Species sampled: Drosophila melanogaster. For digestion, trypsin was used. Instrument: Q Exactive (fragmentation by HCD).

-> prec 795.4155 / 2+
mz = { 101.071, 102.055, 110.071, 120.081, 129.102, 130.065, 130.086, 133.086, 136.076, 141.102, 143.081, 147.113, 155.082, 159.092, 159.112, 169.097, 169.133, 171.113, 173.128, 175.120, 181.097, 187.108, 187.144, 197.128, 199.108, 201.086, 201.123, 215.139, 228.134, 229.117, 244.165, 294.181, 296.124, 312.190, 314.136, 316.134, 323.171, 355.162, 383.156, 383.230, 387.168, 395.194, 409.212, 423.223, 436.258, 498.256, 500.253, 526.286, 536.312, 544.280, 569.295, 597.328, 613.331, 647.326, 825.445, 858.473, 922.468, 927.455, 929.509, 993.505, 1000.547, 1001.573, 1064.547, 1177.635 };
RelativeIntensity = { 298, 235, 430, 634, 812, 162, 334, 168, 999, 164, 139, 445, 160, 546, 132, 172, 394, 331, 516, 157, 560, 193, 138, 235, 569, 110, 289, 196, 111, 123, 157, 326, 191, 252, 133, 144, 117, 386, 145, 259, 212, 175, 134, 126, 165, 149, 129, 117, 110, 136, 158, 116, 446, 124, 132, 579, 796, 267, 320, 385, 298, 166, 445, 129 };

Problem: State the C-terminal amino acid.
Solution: K (lysine).

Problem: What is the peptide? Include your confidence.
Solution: VDPTLAAPAM[+15.9949]ALFEK
How sure: 98%

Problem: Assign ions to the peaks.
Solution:
| m/z | ion |
|---|---|
| 102.055 | imm. E |
| 120.081 | imm. F |
| 129.102 | y(1)-H2O |
| 130.086 | y(1)-NH3 |
| 147.113 | y(1) |
| 187.108 | a(2) |
| 294.181 | internal-PTL-H2O |
| 296.124 | internal-DPT-H2O |
| 312.190 | internal-PTL |
| 314.136 | internal-DPT |
| 316.134 | internal-PAM[+15.9949] |
| 383.230 | internal-PTLA |
| 387.168 | internal-APAM[+15.9949] |
| 395.194 | b(4)-H2O |
| 423.223 | y(3) |
| 500.253 | internal-PAM[+15.9949]AL |
| 526.286 | b(5) |
| 536.312 | y(4) |
| 597.328 | b(6) |
| 647.326 | internal-PAM[+15.9949]ALF |
| 858.473 | y(8)-CH4SO |
| 922.468 | y(8) |
| 929.509 | y(9)-CH4SO |
| 993.505 | y(9) |
| 1000.547 | y(10)-CH4SO |
| 1064.547 | y(10) |
| 1177.635 | y(11) |